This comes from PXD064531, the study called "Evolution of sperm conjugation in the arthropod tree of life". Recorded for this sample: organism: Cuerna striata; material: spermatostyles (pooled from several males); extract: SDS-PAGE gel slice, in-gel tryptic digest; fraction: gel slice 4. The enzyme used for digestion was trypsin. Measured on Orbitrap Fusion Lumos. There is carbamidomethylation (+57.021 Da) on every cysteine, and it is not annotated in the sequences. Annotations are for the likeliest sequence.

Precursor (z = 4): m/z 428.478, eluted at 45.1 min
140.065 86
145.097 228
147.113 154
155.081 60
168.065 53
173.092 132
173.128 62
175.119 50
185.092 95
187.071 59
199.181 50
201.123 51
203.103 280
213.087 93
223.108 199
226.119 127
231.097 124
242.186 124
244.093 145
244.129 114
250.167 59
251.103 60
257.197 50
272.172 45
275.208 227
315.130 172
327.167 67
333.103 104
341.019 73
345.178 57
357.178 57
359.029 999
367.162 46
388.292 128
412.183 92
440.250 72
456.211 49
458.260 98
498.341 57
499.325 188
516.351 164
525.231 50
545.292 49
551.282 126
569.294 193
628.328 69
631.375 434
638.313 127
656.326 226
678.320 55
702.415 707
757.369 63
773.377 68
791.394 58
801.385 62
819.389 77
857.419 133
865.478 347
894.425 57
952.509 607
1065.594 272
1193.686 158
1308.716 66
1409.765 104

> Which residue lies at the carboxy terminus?
K, that is, lysine.

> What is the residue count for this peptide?
The peptide has 15 residues.

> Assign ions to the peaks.
147.113 (y1 +K); 275.208 (y2 +K); 388.292 (y3 +L); 516.351 (y4 +Q); 631.375 (y5 +D); 702.415 (y6 +A); 865.478 (y7 +Y); 952.509 (y8 +S); 1065.594 (y9 +L); 1193.686 (y10 +K); 1308.716 (y11 +D); 1409.765 (y12 +T); 173.092 (b2 +AT); 257.197 (y2-H2O); 498.341 (y4-H2O); 499.325 (y4-NH3); 250.167 (y4-NH3++); 155.081 (b2-H2O); 145.097 (a2); 173.128 (int. LS-CO); 187.071 (int. AD); 201.123 (int. LS); 203.103 (int. TE-CO); 213.087 (int. TE-H2O); 223.108 (int. SY-CO); 231.097 (int. TE); 242.186 (int. KL); 244.093 (int. DQ); 244.129 (int. DK); 251.103 (int. SY); 315.130 (int. ADQ); 327.167 (int. TDK-H2O); 345.178 (int. TDK); 357.178 (int. DQL); 458.260 (int. TDKL)

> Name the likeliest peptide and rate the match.
ATETDKLSYADQLKK
Match probability: 99%

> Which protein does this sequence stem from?
Uncharacterized protein (g.13433, A0A1B6FN23, Cuerna arida), residues 170 to 184.

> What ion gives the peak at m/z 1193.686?
That's y10 at m/z 1193.686, in other words the last 10 residues (KLSYADQLKK), charge 1+.

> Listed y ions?
y1, y2, y3, y4, y5, y6, y7, y8, y9, y10, y11 and y12.

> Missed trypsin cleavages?
After K6 and K14; 2 in total.